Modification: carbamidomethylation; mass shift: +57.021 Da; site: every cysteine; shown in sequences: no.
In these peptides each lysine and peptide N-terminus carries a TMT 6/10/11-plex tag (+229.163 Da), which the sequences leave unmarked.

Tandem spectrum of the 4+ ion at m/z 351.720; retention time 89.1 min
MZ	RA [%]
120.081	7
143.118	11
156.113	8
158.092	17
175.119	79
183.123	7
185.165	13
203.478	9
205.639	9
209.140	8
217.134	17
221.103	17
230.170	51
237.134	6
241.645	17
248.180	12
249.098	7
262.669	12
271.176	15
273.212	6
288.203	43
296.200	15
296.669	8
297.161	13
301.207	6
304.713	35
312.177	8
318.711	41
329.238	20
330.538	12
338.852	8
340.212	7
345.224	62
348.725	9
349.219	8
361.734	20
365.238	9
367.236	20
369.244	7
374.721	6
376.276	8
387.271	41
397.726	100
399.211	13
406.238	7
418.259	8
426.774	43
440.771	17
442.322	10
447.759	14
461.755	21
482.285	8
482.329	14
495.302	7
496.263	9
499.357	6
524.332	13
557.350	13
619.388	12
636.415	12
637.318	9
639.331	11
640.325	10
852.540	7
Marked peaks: 175.119 [y1] | 288.203 [y2] | 387.271 [y3] | 524.332 [y4] | 262.669 [y4++] | 499.357 [b2] | 636.415 [b3] | 318.711 [b3++] | 367.236 [b4++] | 440.771 [b5++] | 158.092 [y1-NH3] | 271.176 [y2-NH3] | 482.329 [b2-NH3] | 619.388 [b3-NH3] | 120.081 [imm F] | 230.170 [intact tag]
What it could be:
- RLHPFHVIR | firm
PTMs: only the fixed ones
Matched intensity: 37%
Bond coverage: 7 of 8
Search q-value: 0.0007
Neutral mass: 1402.851 Da
Peptide ends: one end was not made by the enzyme

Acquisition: Sample species: Homo sapiens. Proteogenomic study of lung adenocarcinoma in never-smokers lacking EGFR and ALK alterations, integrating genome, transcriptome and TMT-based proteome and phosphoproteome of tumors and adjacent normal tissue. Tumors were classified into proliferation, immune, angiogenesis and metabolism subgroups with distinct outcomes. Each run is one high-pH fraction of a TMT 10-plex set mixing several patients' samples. Sample conditions: material: lung tissue; clinical group: never-smoker lung adenocarcinoma without EGFR or ALK alteration; extract: tryptic peptides, high-pH reversed-phase fraction, global proteome; fraction: 17. The digesting enzyme was trypsin. The fragmentation method was HCD, and the measurements were made on Q Exactive.